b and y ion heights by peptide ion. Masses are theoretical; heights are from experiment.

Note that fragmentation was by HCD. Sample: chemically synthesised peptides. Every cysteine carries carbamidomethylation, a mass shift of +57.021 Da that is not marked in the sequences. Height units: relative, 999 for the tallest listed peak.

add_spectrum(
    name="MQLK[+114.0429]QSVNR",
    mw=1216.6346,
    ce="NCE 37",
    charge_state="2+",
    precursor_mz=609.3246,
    productMz=[175.119, 260.106, 289.162, 373.190, 388.230, 475.262, 603.321, 845.459, 958.543, 1086.601],
    intensity=[350, 719, 150, 100, 120, 500, 859, 739, 999, 90],
    assignment=["y1", "b2", "y2", "b3", "y3", "y4", "y5", "y6", "y7", "y8"]
)

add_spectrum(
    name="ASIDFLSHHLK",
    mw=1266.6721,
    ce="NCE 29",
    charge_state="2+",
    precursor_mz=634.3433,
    productMz=[147.113, 159.076, 260.197, 387.187, 397.256, 441.253, 498.767, 504.749, 555.309, 598.825, 621.347, 734.431, 871.431, 881.499, 996.526, 1008.490, 1109.610, 1121.574],
    intensity=[310, 170, 210, 240, 280, 110, 270, 80, 400, 330, 589, 430, 50, 549, 999, 210, 170, 160],
    assignment=["y1", "b2", "y2", "b4", "y3", "y7++", "y8++", "b9++", "y9++", "y10++", "y5", "y6", "b8", "y7", "y8", "b9", "y9", "b10"]
)

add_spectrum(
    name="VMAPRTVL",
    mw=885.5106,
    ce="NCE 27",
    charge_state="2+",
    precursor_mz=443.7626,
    productMz=[132.102, 231.116, 293.190, 302.153, 328.708, 394.228, 488.319, 585.372, 656.409, 755.423, 787.449],
    intensity=[60, 330, 30, 60, 30, 20, 10, 470, 999, 50, 280],
    assignment=["y1", "b2", "y5++", "b3", "y6++", "y7++", "y4", "y5", "y6", "b7", "y7"]
)

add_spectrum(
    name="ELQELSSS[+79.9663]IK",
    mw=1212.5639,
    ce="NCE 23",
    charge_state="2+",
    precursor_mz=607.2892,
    productMz=[147.113, 243.134, 260.197, 371.193, 486.226, 500.235, 514.227, 542.768, 601.259, 613.319, 700.351, 714.343, 843.386, 971.445],
    intensity=[210, 270, 50, 210, 659, 190, 290, 100, 999, 100, 30, 769, 779, 170],
    assignment=["y1", "b2", "y2", "b3", "y8++", "b4", "y4", "y9++", "y5", "b5", "b6", "y6", "y7", "y8"]
)

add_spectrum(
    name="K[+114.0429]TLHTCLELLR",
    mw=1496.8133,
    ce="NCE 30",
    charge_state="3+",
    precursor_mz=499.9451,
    productMz=[175.119, 288.203, 401.287, 402.226, 428.211, 452.750, 457.277, 521.279, 530.330, 577.821, 594.336, 628.345, 643.414, 803.444, 904.492, 1041.551, 1154.635],
    intensity=[490, 200, 480, 100, 180, 150, 80, 739, 969, 430, 180, 999, 809, 420, 719, 150, 100],
    assignment=["y1", "y2", "y3", "y6++", "b6++", "y7++", "b3", "y8++", "y4", "y9++", "b4", "y10++", "y5", "y6", "y7", "y8", "y9"]
)

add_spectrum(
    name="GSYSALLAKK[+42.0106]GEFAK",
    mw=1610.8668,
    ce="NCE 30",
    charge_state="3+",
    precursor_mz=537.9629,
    productMz=[145.061, 147.113, 218.150, 365.218, 395.156, 425.245, 460.764, 494.261, 517.306, 551.282, 573.848, 609.366, 652.882, 721.388, 734.414, 849.483, 920.520, 1033.604, 1146.688],
    intensity=[90, 60, 40, 40, 20, 50, 120, 10, 190, 80, 240, 380, 999, 120, 500, 100, 160, 90, 10],
    assignment=["b2", "y1", "y2", "y3", "b4", "y7++", "y8++", "y4", "y9++", "y5", "y10++", "y11++", "y12++", "y6", "y13++", "y7", "y8", "y9", "y10"]
)

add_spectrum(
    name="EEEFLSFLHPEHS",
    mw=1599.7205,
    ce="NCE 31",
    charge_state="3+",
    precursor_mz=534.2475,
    productMz=[106.050, 235.106, 243.109, 259.092, 303.635, 360.177, 388.135, 433.711, 469.204, 477.227, 533.769, 606.263, 607.304, 671.825, 719.347, 866.416, 953.448, 1066.532],
    intensity=[30, 90, 120, 100, 60, 70, 40, 230, 539, 999, 569, 220, 250, 90, 130, 90, 230, 50],
    assignment=["y1", "y4++", "y2", "b2", "y5++", "y6++", "b3", "y7++", "y4", "y8++", "y9++", "y5", "y10++", "y11++", "y6", "y7", "y8", "y9"]
)

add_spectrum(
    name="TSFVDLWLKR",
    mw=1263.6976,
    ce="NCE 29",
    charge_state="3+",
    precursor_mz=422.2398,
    productMz=[175.119, 189.087, 301.692, 303.214, 358.234, 415.748, 416.298, 465.282, 538.816, 582.332, 602.377, 715.461, 830.488, 929.557],
    intensity=[220, 250, 90, 160, 230, 280, 380, 380, 270, 140, 559, 360, 999, 270],
    assignment=["y1", "b2", "y4++", "y2", "y5++", "y6++", "y3", "y7++", "y8++", "y9++", "y4", "y5", "y6", "y7"]
)

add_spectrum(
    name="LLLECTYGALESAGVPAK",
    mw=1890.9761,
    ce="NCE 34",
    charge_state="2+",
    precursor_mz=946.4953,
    productMz=[147.113, 218.150, 227.175, 315.203, 340.259, 414.271, 469.302, 471.293, 542.330, 629.362, 758.404, 871.488, 942.525, 950.465, 999.547, 1021.502, 1162.610, 1263.658, 1423.689, 1552.731, 1665.815],
    intensity=[140, 100, 579, 999, 110, 50, 50, 110, 70, 120, 90, 100, 50, 10, 200, 20, 110, 90, 60, 30, 10],
    assignment=["y1", "y2", "b2", "y3", "b3", "y4", "b4", "y5", "y6", "y7", "y8", "y9", "y10", "b8", "y11", "b9", "y12", "y13", "y14", "y15", "y16"]
)